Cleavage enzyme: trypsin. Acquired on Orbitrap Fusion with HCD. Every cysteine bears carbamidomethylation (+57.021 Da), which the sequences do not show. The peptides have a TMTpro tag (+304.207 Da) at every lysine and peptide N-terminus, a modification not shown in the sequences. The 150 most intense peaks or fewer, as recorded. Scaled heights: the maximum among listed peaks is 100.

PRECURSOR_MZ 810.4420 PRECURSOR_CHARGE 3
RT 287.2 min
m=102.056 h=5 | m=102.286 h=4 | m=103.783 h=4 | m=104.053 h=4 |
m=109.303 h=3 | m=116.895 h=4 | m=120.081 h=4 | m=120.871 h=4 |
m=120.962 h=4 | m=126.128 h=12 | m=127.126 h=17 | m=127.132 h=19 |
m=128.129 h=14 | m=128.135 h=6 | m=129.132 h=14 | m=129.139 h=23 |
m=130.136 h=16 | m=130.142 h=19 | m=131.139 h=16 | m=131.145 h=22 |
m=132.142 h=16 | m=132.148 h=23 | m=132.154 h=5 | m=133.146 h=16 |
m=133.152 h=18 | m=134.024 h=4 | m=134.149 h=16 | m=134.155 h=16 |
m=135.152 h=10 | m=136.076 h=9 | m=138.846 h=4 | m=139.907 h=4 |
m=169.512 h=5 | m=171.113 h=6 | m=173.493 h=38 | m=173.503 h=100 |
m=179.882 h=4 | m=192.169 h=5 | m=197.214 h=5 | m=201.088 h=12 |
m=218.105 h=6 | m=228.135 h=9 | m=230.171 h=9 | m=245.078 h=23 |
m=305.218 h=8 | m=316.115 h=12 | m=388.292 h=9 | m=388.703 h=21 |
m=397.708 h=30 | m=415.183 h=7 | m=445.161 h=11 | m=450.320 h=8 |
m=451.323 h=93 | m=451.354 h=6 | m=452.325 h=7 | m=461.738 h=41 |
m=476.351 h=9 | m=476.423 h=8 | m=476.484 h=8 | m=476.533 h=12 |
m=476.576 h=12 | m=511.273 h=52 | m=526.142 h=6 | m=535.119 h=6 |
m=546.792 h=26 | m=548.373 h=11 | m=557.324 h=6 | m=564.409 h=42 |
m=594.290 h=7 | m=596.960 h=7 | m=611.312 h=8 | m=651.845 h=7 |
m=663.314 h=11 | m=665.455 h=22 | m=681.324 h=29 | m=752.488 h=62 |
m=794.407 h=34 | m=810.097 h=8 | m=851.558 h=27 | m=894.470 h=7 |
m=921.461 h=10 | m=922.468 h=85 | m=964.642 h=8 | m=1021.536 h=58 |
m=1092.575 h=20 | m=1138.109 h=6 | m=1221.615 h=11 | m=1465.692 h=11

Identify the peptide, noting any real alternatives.
* ECSLQVAEDELVSTLK: very strong

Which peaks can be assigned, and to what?
451.323 → y1
922.468 → b5
752.488 → y4
1021.536 → b6
564.409 → y2
794.407 → b4
681.324 → b3
851.558 → y5
129.139 → reporter
132.148 → reporter
245.078 → int. ED
665.455 → y3
131.145 → reporter
1092.575 → b7
127.132 → reporter
130.142 → reporter
133.152 → reporter
127.126 → reporter
132.142 → reporter
131.139 → reporter
134.149 → reporter
130.136 → reporter
133.146 → reporter
134.155 → reporter
128.129 → reporter
129.132 → reporter
201.088 → int. AE
316.115 → int. AED
126.128 → reporter
445.161 → int. AEDE
663.314 → b3-H2O
1221.615 → b8
1465.692 → b10
135.152 → reporter
228.135 → int. QV
305.218 → tag ion
964.642 → y6
894.470 → a5
452.325 → y1 isotope
415.183 → int. VAED
594.290 → b2
128.135 → reporter
171.113 → int. VA
132.154 → reporter
102.056 → immonium E

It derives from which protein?
Ubiquitin-like protein 4A (Ubl4a, P21126), residues 12 to 27; the same sequence is also encoded elsewhere (other genes: 2).

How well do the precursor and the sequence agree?
Theoretical m/z = 810.4412, thus error = +1.0 ppm.

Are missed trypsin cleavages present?
The peptide contains none.